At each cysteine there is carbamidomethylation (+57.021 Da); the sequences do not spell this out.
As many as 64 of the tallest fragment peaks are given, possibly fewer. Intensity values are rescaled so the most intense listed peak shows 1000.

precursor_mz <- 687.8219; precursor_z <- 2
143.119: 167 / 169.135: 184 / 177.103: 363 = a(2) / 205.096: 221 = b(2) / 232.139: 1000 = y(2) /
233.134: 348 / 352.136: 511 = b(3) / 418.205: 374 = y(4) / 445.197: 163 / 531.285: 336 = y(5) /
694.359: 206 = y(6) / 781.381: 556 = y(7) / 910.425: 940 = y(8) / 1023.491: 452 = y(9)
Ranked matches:
#1 GFM[+15.9949]IESYLADGR	near certain
Bonds covered: 8 of 11 | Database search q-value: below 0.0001 | Protein's organism: Streptococcus pneumoniae

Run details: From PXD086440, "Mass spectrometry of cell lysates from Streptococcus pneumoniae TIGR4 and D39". Species listed for the study: Streptococcus pneumoniae TIGR4 and Streptococcus pneumoniae D39. The proteins underwent trypsin digestion. The mass spectrometer used for acquisition was Q Exactive HF.